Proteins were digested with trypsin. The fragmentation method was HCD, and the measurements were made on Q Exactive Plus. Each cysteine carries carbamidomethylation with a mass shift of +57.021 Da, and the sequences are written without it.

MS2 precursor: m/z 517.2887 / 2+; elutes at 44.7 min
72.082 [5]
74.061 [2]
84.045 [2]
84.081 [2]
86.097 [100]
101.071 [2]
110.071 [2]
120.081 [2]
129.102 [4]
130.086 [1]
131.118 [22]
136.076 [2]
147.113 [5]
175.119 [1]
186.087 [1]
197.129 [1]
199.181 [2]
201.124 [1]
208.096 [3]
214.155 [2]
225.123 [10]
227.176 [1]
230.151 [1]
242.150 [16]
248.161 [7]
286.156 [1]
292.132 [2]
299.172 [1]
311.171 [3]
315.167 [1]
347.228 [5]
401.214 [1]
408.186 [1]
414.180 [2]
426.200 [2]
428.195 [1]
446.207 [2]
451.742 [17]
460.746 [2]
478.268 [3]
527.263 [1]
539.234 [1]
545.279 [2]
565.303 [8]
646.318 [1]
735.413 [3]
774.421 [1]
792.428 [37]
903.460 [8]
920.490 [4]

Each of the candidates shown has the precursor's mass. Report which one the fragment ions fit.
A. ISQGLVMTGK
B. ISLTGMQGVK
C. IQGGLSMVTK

C: IQGGLSMVTK.

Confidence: 99%
Fragment ions: imm V at 72.08 | imm T at 74.06 | imm Q-NH3 at 84.05 | imm K-NH3 at 84.08 | imm L/I at 86.10 | imm Q at 101.07 | y1-H2O at 129.10 | y1-NH3 at 130.09 | y1 at 147.11 | int. QG at 186.09 | int. LS at 201.12 | a2 at 214.16 | b2-NH3 at 225.12 | y2-H2O at 230.15 | b2 at 242.15 | y2 at 248.16 | b3 at 299.17 | int. GGLS at 315.17 | y3 at 347.23 | y9-H2O++ at 451.74 | y9++ at 460.75 | y4 at 478.27 | y5 at 565.30 | y7 at 735.41 | y8-H2O at 774.42 | y8 at 792.43 | y9-NH3 at 903.46 | y9 at 920.49